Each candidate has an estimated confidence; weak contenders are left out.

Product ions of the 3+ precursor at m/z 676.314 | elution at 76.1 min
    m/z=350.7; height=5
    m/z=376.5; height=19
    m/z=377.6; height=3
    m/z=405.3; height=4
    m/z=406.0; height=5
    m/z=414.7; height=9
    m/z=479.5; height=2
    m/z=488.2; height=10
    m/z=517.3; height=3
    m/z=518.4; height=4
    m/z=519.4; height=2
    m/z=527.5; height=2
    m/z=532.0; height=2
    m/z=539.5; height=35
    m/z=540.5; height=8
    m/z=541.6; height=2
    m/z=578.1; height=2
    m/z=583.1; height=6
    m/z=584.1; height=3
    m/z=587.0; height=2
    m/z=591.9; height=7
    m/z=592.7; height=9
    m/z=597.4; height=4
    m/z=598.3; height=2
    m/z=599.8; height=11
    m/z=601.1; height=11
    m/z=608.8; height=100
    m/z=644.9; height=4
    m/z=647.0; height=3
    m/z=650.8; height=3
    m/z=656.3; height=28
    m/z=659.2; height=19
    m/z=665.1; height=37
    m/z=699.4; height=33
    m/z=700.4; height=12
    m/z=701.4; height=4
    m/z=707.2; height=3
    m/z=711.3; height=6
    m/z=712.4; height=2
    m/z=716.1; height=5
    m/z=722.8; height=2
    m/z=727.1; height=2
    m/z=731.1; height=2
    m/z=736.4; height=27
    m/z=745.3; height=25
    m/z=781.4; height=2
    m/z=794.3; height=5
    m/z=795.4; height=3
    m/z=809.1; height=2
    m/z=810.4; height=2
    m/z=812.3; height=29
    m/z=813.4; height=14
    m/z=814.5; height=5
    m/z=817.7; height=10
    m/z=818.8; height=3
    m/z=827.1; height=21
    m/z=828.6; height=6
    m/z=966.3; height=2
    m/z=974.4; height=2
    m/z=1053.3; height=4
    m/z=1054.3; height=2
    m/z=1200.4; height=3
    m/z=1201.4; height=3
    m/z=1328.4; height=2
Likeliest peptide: AEHC[Carbamidomethyl]VNTPGSFQC[Carbamidomethyl]YK[TMT6plex], firm, 99%
Molecular formula: C84[13C]4H132N23[15N]O27S2 | Theoretical neutral mass: 2025.9240 Da | Intensity explained: 66% | Cleavages seen: 8 of 14 | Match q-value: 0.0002 | Species: Mus musculus
Annotation:
ion	m/z
y8++	608.8
b12++	665.1
y2+	539.5
y3+	699.4
b7+	812.3
b13++	745.3
y9++	659.2
y1+	376.5
b7+ M+1	813.4
y3+ M+1	700.4
y8-NH3++ or y8-H2O++	599.8
b11++	601.1
y5++	488.2
y4++	414.7
y2+ M+1	540.5
b6+	711.3
y10++	716.1
b5+	597.4
y1+ M+1	377.6
b11+	1200.4
b11+ M+1	1201.4
y4-NH3+	810.4
b10++	527.5
b6+ M+1	712.4
b5+ M+1	598.3

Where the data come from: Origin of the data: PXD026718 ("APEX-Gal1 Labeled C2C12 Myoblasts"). The specimen is from Mus musculus. Digest: trypsin. Instrument used: Orbitrap Fusion. Fragmentation used: CID. Low-resolution MS/MS; allow 0.5 m/z on fragment masses.